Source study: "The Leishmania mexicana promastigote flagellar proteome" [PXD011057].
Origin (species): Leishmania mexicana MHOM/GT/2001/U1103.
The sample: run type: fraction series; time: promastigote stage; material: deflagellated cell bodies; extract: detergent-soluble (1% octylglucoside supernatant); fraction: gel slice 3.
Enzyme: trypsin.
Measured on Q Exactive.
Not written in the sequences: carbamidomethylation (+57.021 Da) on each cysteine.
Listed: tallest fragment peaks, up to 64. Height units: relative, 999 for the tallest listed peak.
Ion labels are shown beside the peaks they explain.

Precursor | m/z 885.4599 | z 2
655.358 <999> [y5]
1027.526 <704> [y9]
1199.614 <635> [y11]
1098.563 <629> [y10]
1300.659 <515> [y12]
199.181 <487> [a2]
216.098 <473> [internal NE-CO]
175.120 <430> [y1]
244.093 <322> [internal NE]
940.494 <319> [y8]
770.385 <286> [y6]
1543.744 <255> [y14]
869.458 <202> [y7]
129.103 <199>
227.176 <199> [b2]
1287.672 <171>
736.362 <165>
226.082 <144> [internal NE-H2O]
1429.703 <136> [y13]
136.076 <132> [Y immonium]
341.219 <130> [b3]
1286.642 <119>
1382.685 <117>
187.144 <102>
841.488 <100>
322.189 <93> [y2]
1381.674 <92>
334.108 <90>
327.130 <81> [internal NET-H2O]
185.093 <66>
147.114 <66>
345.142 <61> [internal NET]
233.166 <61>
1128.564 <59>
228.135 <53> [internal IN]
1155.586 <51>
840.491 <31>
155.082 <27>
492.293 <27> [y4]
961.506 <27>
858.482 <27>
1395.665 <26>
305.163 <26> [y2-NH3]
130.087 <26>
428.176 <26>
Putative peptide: LINETTASAVDYGIFR (0.99)
Mods: none
Elemental formula: C79H124N20O26
Bonds covered: 13 of 15
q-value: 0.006
Source protein: Heat shock protein (LMXM_18_1370, E9ARS1)
Position in protein: 176-191
Protein's organism: Leishmania mexicana
Specificity: one end was not made by the enzyme